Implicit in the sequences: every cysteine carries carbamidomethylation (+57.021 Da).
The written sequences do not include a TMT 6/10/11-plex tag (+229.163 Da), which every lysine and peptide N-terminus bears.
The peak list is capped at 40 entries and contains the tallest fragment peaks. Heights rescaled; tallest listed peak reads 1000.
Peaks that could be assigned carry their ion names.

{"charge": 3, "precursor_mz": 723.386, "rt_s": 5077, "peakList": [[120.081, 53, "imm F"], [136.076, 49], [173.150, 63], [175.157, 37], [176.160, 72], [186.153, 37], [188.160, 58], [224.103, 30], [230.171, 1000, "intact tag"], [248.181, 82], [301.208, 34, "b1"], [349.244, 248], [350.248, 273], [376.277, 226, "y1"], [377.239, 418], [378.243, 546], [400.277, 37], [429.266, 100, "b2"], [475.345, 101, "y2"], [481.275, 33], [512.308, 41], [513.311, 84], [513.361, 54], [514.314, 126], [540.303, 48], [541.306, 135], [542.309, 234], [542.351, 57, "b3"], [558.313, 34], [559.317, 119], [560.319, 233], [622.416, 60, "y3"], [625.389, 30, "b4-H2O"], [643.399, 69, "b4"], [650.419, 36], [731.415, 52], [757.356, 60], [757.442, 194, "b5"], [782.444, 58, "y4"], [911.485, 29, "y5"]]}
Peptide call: AQITNPSGASTECFVK (0.99)
Calculated monoisotopic mass: 2167.1349 Da
Share of listed intensity explained: 38%
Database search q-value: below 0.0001
Source protein: Filamin-B (Flnb, Q80X90)
Protein's organism: Mus musculus

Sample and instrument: The material is from Mus musculus. The sample: material: spinal cord, Triton X-100 insoluble fraction; extract: 0.5% Triton X-100 insoluble fraction. The peptides come from proteins digested with trypsin. Tandem mass spectra were obtained on Orbitrap Fusion Lumos.